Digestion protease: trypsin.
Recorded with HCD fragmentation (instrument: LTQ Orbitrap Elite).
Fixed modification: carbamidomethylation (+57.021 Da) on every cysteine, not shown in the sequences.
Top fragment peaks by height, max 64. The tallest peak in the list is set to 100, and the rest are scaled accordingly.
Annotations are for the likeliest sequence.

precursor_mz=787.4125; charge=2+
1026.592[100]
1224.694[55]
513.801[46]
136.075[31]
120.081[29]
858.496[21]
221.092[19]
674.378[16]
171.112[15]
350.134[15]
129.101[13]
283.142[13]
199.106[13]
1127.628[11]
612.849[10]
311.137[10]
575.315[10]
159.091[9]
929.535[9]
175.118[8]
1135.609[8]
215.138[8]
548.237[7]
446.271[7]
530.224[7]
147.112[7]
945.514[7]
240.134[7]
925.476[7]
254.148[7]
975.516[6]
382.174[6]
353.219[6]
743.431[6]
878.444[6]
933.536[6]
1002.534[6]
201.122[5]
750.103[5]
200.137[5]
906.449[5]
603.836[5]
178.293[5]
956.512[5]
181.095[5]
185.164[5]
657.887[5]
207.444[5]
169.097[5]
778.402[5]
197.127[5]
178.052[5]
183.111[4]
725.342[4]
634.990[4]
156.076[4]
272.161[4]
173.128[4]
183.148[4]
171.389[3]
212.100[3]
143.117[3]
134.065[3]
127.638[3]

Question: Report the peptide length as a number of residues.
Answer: Number of residues: 15.

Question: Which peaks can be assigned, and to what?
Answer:
136.075: imm(Y)
169.097: int(PA)
171.112: int(PT-CO)
175.118: y1
199.106: int(PT)
221.092: b2
240.134: int(PAA)
254.148: int(SAL-H2O)
272.161: int(SAL)
350.134: b3
353.219: int(PAAL)
446.271: y4
513.801: y10^2
530.224: b5-H2O
548.237: b5
575.315: y5
603.836: y12-H2O^2
612.849: y12^2
674.378: y6
778.402: prec-H2O^2
858.496: y8
929.535: y9
1026.592: y10
1127.628: y11
1224.694: y12

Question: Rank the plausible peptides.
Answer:
- YGEPTPAALVESALR (confidence 99%)